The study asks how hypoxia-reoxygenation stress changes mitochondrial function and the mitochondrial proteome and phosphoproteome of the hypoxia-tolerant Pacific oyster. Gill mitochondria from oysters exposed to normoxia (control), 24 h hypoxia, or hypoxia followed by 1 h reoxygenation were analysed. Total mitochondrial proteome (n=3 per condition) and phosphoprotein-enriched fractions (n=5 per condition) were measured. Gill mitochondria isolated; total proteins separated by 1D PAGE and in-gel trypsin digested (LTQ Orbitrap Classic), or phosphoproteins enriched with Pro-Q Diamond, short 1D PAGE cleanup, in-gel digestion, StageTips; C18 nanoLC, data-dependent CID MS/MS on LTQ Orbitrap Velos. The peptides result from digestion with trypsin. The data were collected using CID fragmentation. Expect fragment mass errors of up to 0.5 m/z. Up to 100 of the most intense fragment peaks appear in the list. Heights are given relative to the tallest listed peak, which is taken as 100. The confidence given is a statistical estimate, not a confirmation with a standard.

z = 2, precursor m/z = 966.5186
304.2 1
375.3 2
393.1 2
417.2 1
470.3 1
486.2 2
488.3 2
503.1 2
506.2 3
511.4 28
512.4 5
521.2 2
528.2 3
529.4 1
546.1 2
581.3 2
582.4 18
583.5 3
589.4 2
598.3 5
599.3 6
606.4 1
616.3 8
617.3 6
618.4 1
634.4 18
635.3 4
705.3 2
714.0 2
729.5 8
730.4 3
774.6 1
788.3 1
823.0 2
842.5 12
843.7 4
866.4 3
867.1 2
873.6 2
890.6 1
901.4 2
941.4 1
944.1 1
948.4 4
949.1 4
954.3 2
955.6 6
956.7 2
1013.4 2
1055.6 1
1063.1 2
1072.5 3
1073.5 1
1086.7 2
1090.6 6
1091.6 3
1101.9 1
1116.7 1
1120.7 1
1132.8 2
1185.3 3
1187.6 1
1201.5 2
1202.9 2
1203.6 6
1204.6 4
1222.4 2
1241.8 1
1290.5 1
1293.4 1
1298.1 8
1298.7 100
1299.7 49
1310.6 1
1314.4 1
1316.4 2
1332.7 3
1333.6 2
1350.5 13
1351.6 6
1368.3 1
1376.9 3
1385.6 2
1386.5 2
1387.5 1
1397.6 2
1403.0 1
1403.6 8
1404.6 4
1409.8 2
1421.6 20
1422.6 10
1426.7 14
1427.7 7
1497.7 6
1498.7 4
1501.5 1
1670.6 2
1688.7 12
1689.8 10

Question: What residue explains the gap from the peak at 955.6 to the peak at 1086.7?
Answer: The distance between the peaks is 131.1, which fits the residue mass of methionine (M), 131.0.

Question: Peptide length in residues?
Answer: 18 residues.

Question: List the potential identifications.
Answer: ISSFAQPDMILFAPGLPK
Confidence: 99%

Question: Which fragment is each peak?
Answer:
mz,ion
506.2,b5
511.4,y5
512.4,y5 isotope
582.4,y6
583.5,y6 isotope
616.3,b6-H2O
634.4,b6
635.3,b6 isotope
729.5,y7
730.4,y7 isotope
842.5,y8
843.7,y8 isotope
955.6,y9
956.7,y9 isotope
1072.5,b10-H2O
1086.7,y10
1090.6,b10
1091.6,b10 isotope
1201.5,y11
1203.6,b11
1204.6,b11 isotope
1298.7,y12
1299.7,y12 isotope
1332.7,b12-H2O
1350.5,b12
1351.6,b12 isotope
1403.6,b13-H2O
1404.6,b13-H2O isotope
1421.6,b13
1422.6,b13 isotope
1426.7,y13
1427.7,y13 isotope
1497.7,y14
1498.7,y14 isotope
1688.7,b16
1689.8,b16 isotope

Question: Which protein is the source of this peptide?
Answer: Acetyl-coenzyme A synthetase (A0A8W8HUC6), residues 616 to 633 (shared; other genes: 1).